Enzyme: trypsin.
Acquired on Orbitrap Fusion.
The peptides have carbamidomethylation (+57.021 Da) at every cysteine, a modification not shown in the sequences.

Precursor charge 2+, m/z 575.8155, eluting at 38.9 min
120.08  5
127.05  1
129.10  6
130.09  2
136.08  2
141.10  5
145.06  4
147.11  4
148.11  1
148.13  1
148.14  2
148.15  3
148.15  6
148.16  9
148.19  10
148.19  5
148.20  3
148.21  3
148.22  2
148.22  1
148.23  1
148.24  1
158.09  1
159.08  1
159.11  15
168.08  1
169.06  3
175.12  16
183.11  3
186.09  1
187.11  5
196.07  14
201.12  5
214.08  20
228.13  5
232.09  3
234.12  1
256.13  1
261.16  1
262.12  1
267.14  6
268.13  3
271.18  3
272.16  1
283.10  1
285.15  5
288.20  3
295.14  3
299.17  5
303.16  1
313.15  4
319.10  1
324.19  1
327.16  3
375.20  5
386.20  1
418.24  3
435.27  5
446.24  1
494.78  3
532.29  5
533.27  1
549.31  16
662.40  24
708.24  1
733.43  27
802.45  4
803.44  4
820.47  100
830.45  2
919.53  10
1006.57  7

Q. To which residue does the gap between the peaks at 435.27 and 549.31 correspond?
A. A difference of 114.04 is observed; it matches asparagine (N), residue mass 114.04.

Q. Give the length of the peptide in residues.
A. It has 11 residues.

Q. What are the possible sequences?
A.
1) GSSVSALNFLR, very strong, 99%

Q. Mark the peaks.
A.
y1 175.12
y2 288.20
y3 435.27
y4 549.31
y5 662.40
y6 733.43
y7 820.47
y8 919.53
y9 1006.57
b2 145.06
b3 232.09
y1-NH3 158.09
y2-NH3 271.18
y3-NH3 418.24
y4-NH3 532.29
y7-H2O 802.45
y7-NH3 803.44
y9-H2O++ 494.78
b2-H2O 127.05
b3-H2O 214.08
b4-H2O 313.15
internal-SA 159.08
internal-SV-CO 159.11
internal-SV 187.11
internal-LN 228.13
internal-NF-CO 234.12
internal-FL 261.16
internal-NF 262.12
internal-SAL 272.16
internal-ALN 299.17
internal-LNF 375.20
internal-SALN 386.20
internal-ALNF 446.24
imm F 120.08

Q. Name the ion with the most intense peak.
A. The signal at m/z 820.47 corresponds to y7, namely the last 7 residues (SALNFLR), charge 1+.